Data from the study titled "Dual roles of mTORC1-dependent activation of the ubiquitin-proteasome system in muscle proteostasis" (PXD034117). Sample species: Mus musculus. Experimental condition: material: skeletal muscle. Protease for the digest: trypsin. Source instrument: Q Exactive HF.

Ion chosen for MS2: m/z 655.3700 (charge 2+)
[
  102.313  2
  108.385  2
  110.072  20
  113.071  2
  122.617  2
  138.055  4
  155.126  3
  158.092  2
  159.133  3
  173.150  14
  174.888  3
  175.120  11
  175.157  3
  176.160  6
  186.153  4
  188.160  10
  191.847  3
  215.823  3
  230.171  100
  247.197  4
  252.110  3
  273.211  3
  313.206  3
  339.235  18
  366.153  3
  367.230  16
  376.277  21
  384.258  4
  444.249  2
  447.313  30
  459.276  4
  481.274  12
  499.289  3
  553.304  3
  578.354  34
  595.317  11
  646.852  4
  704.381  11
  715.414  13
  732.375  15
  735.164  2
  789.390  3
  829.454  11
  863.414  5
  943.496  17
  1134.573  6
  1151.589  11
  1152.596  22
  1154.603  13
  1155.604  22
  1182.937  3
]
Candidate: (+229.16)-HNNHMAK(+229.16), 90%
Molecular formula: C50[13C]8H94N16[15N]2O14S
Calculated monoisotopic mass: 1308.7127 Da
Backbone bonds with an ion: 6 of 6
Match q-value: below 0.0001
Peaks accounted for:
immonium H: 110.072
intact tag: 230.171
int. NH: 252.110
a1: 339.235
int. NNH: 366.153
b1: 367.230
y1: 376.277
y2: 447.313
b2: 481.274
y3: 578.354
b3: 595.317
precursor-NH3^2: 646.852
a4: 704.381
y4: 715.414
b4: 732.375
y5: 829.454
b5: 863.414
y6: 943.496